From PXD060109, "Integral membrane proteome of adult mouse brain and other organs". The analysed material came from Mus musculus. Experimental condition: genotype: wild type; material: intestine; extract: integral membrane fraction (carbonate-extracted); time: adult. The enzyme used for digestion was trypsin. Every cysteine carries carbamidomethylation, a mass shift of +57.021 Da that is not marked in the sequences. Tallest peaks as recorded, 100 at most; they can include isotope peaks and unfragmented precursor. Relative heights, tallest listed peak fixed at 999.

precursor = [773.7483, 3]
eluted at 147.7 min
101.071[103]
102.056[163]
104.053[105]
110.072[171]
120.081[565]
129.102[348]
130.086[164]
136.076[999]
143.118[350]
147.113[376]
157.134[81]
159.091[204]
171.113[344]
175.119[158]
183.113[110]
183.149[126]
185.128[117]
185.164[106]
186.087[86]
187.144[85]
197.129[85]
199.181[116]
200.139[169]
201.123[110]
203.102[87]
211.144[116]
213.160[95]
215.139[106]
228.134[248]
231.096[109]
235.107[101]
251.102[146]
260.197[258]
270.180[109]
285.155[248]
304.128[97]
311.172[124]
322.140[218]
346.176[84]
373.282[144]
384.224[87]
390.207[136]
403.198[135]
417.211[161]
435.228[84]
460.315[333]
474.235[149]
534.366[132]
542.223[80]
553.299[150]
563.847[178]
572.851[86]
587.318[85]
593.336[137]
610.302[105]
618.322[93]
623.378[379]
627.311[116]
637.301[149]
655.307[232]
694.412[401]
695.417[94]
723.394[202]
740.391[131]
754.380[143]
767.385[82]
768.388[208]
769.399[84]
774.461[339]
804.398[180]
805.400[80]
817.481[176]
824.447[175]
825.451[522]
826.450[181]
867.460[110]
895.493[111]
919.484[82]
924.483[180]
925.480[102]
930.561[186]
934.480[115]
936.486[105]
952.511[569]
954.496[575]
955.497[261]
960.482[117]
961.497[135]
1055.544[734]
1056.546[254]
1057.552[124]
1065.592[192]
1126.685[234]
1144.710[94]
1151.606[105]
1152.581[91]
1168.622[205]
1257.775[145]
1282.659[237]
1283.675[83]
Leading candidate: LGYSYAIVGINLTEMAYSLLK
ID confidence: very strong, 99%
Also possible: none in contention
Theoretical neutral mass: 2318.2232 Da
Precursor error: -0.1 ppm
Intensity explained: 63%
Backbone bonds with an ion: 16 of 20
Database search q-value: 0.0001
Order not fixed by the main ion series: L1-G2, Y3-A6
Marked peaks:
102.056 Imm-E
104.053 Imm-M
129.102 y1-H2O
130.086 y1-NH3
136.076 Imm-Y
143.118 a2
147.113 y1
157.134 internal AI-CO
171.113 b2
183.113 internal SL-H2O
185.128 internal AI
185.164 internal IV-CO
187.144 y3++
197.129 internal LT-H2O
200.139 internal IN-CO
201.123 internal SL
203.102 internal TE-CO
213.160 internal IV
215.139 internal LT
228.134 internal IN
231.096 internal TE
235.107 internal YA
251.102 internal YS
260.197 y2
270.180 internal IVG
285.155 internal GIN
304.128 internal SYA-H2O
322.140 internal SYA
373.282 y3
384.224 internal VGIN
403.198 b4-H2O
460.315 y4
623.378 y5
627.311 a6
637.301 b6-H2O
655.307 b6
694.412 y6
695.417 y6 isotope
768.388 b7
824.447 y15-NH3++
825.451 y7
826.450 y7 isotope
867.460 b8
924.483 b9
925.480 b9 isotope
936.486 y8-H2O
954.496 y8
955.497 y8 isotope
1055.544 y9
1056.546 y9 isotope
1057.552 y9 2nd isotope
1151.606 b11
1168.622 y10
1282.659 y11